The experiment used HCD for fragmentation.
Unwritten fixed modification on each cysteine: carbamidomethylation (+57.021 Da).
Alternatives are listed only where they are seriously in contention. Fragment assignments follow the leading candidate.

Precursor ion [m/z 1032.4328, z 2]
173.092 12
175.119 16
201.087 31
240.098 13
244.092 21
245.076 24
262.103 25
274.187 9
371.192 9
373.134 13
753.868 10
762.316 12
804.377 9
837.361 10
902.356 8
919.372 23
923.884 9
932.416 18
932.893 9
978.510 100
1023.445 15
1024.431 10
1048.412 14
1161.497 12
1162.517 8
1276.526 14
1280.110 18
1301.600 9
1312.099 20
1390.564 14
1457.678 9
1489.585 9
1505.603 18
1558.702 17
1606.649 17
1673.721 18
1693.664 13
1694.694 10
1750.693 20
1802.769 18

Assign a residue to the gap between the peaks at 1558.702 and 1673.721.
Gap 115.019: aspartate (D), residue mass 115.027.

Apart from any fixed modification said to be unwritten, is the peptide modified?
The answer is no.

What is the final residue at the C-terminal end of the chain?
Aspartate, written D.

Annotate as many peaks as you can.
262.10 y2, 919.37 y7, 1048.41 y8, 1161.50 y9, 1276.53 y10, 1390.56 y11, 1505.60 y12, 1606.65 y13, 1693.66 y14, 1750.69 y15, 201.09 b2, 371.19 b4, 1301.60 b12, 1558.70 b14, 1673.72 b15, 837.36 b15++, 1802.77 b16, 244.09 y2-H2O, 245.08 y2-NH3, 373.13 y3-H2O, 902.36 y7-NH3, 923.88 y16-NH3++, 173.09 a2, 1023.45 precursor-H2O++

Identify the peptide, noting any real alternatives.
1) AELGSTDNDLERQEDEQD, 0.99

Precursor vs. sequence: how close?
The m/z calculates to 1032.4354, so the error is -2.6 ppm.

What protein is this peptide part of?
Protein tyrosine phosphatase receptor type C-associated protein (PTPRCAP, Q14761), residues 95 to 112.

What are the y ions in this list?
y2, y7, y8, y9, y10, y11, y12, y13, y14 and y15.

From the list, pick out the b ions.
b2, b4, b12, b14, b15 and b16.